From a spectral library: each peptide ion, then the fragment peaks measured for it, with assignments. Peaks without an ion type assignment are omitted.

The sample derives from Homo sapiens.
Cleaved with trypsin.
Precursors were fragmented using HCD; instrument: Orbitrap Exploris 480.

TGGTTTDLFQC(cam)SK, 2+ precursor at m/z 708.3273
120.080|126 "imm(F)"
129.102|198 "y1-H2O"
130.086|213 "y1-NH3"
131.081|463 "a2"
133.043|72 "imm(C(cam))"
147.113|236 "y1"
159.076|999 "b2"
175.106|105 "internal-TT-CO"
185.092|377 "internal-TT-H2O"
188.104|66 "a3"
198.087|297 "b3-H2O"
203.102|167 "internal-TT"
216.097|927 "b3"
216.135|70 "y2-H2O"
234.143|292 "y2"
276.134|172 "internal-FQ"
289.097|68 "internal-QC(cam)"
289.150|121 "a4"
299.135|472 "b4-H2O"
317.145|222 "b4"
318.130|118 "internal-TTD"
330.165|65 "internal-TDL"
394.175|972 "y3"
400.181|219 "b5-H2O"
436.164|68 "internal-FQC(cam)"
501.228|76 "b6-H2O"
504.223|258 "y4-H2O"
505.208|426 "y4-NH3"
522.232|505 "y4"
616.262|75 "b7-H2O"
634.266|137 "b7"
669.298|844 "y5"
782.384|652 "y6"
897.410|825 "y7"
998.457|930 "y8"
1099.504|758 "y9"
1200.554|132 "y10"
1257.575|131 "y11"
1314.593|84 "y12"
Match probability: 99%

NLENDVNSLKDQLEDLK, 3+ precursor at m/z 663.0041
129.102|220 "y1-H2O"
130.085|89 "y1-NH3"
147.112|230 "y1"
200.139|999 "a2"
211.107|51 "b2-NH3"
228.134|202 "b2"
230.077|55 "internal-ND"
260.197|310 "y2"
375.222|63 "y3"
617.351|57 "y5"
745.406|51 "y6"
843.421|59 "y7-NH3"
860.441|125 "y7"
988.523|155 "y8"
1188.656|58 "y10"
1302.685|117 "y11"
Match probability: 99%

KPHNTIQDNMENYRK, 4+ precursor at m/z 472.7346
129.102|999 "y1-H2O"
130.086|250 "y1-NH3"
136.075|339 "imm(Y)"
147.113|380 "y1"
226.154|350 "b2"
303.212|223 "y2"
345.210|130 "b3-H2O"
466.243|245 "internal-HNTI"
561.272|126 "b5-NH3"
563.288|195 "y4-NH3"
578.297|415 "b5"
580.318|500 "y4"
691.354|175 "y5-H2O"
709.364|497 "y5"
840.413|156 "y6"
Match probability: 99%

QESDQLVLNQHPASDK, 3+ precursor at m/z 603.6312
129.102|218 "y1-H2O"
130.086|179 "y1-NH3"
147.112|256 "y1"
185.165|274 "internal-LV-CO"
203.066|179 "internal-SD"
213.159|119 "internal-LV"
214.155|82 "internal-QL-CO"
228.133|112 "internal-LN"
230.113|207 "a2"
240.098|140 "b2-H2O"
241.081|268 "b2-NH3"
242.149|57 "internal-QL"
244.093|156 "internal-DQ"
258.108|140 "b2"
262.140|94 "y2"
313.112|62 "internal-SDQ-H2O"
328.113|106 "b3-NH3"
331.123|221 "internal-SDQ"
349.171|220 "y3"
371.155|119 "internal-PASD"
380.165|58 "internal-NQH"
420.206|119 "y4"
442.156|175 "b4-H2O"
443.144|136 "b4-NH3"
444.206|104 "internal-SDQL"
460.167|109 "b4"
493.251|86 "internal-LNQH"
517.260|999 "y5"
570.215|353 "b5-H2O"
636.304|92 "y6-H2O"
654.319|265 "y6"
683.296|309 "b6-H2O"
701.308|76 "b6"
782.371|251 "y7"
879.397|87 "y8-NH3"
896.419|400 "y8"
992.470|121 "y9-NH3"
1009.502|469 "y9"
1108.573|151 "y10"
Match probability: 99%

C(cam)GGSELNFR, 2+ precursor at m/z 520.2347
120.081|158 "imm(F)"
133.043|999 "a1"
175.118|413 "y1"
190.064|246 "a2"
218.059|443 "b2"
275.079|252 "b3"
322.186|167 "y2"
344.103|89 "b4-H2O"
362.109|139 "b4"
436.227|316 "y3"
549.309|567 "y4"
678.352|289 "y5"
765.385|316 "y6"
822.405|892 "y7"
879.433|867 "y8"
Match probability: 99%